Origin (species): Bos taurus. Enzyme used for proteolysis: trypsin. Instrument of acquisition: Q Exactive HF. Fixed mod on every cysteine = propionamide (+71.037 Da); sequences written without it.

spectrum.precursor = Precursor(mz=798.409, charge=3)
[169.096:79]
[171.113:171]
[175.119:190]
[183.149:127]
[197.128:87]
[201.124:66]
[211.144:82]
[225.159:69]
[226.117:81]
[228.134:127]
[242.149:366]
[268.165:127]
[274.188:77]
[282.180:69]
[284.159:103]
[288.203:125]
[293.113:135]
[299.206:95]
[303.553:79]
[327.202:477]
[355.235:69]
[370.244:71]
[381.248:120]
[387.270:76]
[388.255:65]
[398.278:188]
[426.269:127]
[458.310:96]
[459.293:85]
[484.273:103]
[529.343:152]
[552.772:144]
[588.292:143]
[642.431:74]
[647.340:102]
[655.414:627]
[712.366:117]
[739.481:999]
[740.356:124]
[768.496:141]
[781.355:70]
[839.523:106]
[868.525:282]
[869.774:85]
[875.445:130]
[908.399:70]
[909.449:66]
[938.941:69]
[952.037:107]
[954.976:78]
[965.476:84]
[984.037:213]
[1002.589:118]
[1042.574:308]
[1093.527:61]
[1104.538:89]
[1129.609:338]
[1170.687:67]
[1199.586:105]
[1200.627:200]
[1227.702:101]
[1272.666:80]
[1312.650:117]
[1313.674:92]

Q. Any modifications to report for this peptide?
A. The answer is no.

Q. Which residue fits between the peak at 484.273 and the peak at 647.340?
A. A residue mass of 163.063, that of tyrosine (Y), matches the observed gap of 163.067.

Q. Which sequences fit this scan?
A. LQLEYCSLTAASCEPLAAVLR (0.99)

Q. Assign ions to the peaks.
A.
175.119 y1
288.203 y2
387.270 y3
458.310 y4
529.343 y5
642.431 y6
739.481 y7
370.244 y7++
868.525 y8
1042.574 y9
1129.609 y10
1200.627 y11
242.149 b2
355.235 b3
484.273 b4
647.340 b5
1104.538 b9-H2O
282.180 int(PLA)